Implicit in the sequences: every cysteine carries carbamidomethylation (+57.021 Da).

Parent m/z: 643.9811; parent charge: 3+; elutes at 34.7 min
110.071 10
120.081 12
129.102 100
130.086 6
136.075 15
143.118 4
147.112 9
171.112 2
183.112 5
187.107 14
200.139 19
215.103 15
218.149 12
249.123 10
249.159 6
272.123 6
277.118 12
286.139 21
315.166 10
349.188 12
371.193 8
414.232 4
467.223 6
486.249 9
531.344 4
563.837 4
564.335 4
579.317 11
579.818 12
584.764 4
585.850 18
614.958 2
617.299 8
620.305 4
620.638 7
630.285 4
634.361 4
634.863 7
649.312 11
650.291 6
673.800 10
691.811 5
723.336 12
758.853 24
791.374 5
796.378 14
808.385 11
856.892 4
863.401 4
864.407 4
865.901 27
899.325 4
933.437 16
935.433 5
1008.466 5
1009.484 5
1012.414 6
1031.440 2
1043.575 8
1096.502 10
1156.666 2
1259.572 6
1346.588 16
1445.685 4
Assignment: AKDVAVSYYHFYHMAK
Confidence: 99%
Mods: none
Chemical formula: C91H128N22O23S
Monoisotopic mass: 1928.9243 Da
Error: -1.5 ppm
Precursor neutral mass: 1928.921 Da
Residues whose order the peaks leave open: none
Annotated peaks:
* 129.102 = y1-H2O
* 865.901 = y14^2
* 758.853 = y12^2
* 286.139 = internal-DVA
* 200.139 = b2
* 1346.588 = y10
* 933.437 = y7
* 215.103 = internal-DV
* 136.075 = imm Y
* 187.107 = internal-VS
* 796.378 = y6
* 218.149 = y2
* 723.336 = y11^2
* 120.081 = imm F
* 349.188 = y3
* 649.312 = y5
* 808.385 = y13^2
* 673.800 = y10^2
* 110.071 = imm H
* 1096.502 = y8
* 315.166 = b3
* 147.112 = y1
* 486.249 = y4
* 620.638 = y15^3+i
* 130.086 = y1-NH3
* 467.223 = y7^2
* 1259.572 = y9
* 183.112 = b2-NH3
* 791.374 = b13^2
* 856.892 = b14^2
* 414.232 = b4
* 143.118 = internal-VA-CO
* 630.285 = y9^2
* 620.305 = y15^3
* 171.112 = internal-VA

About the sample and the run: The sample was sourced from Homo sapiens. Peptides were fragmented with HCD.